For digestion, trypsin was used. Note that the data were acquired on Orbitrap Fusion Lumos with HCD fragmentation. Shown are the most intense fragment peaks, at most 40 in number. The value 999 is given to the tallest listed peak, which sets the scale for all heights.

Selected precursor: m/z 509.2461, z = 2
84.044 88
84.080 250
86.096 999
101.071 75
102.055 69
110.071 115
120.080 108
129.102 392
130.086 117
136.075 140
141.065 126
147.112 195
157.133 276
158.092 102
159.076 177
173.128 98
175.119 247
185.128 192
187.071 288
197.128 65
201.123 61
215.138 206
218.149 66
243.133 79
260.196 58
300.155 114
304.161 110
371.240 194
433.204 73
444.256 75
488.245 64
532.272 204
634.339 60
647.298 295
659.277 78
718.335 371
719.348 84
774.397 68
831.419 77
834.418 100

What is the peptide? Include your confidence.
GEIADVEER [90%] / ADLADVEER [10%]
More than one peptide fits the precursor and some of the fragments.

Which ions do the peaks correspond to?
{"175.12": "y1", "304.16": "y2", "433.20": "y3", "532.27": "y4", "647.30": "y5", "718.34": "y6", "831.42": "y7", "187.07": "b2", "300.16": "b3", "158.09": "y1-NH3", "159.08": "a2", "157.13": "int(IA-CO)", "185.13": "int(IA)", "215.14": "int(EI-CO)", "243.13": "int(EI)", "84.04": "Imm-E-H2O", "86.10": "Imm-L/I", "102.06": "Imm-E"}

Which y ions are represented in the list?
y1, y2, y3, y4, y5, y6 and y7.